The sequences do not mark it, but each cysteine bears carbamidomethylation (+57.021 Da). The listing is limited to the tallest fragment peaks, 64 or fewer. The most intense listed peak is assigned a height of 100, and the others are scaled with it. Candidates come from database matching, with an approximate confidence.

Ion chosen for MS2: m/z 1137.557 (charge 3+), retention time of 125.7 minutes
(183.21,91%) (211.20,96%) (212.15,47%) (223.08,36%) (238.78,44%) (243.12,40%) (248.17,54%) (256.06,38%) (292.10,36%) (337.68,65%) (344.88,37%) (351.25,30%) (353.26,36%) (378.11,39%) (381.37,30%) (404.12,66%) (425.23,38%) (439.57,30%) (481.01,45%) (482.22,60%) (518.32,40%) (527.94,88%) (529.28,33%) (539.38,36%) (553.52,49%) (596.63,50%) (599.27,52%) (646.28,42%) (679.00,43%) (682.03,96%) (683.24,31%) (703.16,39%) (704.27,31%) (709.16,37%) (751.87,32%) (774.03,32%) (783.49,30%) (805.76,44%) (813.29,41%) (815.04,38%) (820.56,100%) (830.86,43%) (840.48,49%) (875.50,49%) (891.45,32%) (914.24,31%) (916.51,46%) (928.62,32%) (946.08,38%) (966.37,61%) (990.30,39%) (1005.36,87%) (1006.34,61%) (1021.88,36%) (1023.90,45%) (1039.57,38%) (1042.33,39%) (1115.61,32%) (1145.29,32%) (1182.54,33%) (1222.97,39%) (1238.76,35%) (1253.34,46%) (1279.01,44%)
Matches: {"SAVPLMGT[+79.9663]VPLTNQQNNISSSSVNSTGNGAGVTK": "35%", "S[+79.9663]AVPLMGTVPLTNQQNNISSSSVNSTGNGAGVTK": "20%", "SAVPLMGTVPLT[+79.9663]NQQNNISSSSVNSTGNGAGVTK": "15%", "SAVPLMGTVPLTNQQNNIS[+79.9663]SSSVNSTGNGAGVTK": "10%"}
Peaks accounted for, taking the likeliest candidate: y2 = 248.17; y4 = 404.12; b6 = 599.27; y7 = 646.28; y8 = 703.16; y17^2 = 783.49; y18^2 = 840.48; y10 = 891.45; y11 = 1005.36; y11 M+1 = 1006.34; b19^2 = 1023.90

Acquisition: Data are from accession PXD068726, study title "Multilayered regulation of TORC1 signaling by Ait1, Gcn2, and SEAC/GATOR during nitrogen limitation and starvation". The material is from Saccharomyces cerevisiae. Enzyme: trypsin. MS/MS acquired on Orbitrap Fusion Lumos. Fragments were measured at unit resolution, so match them within 0.5 m/z.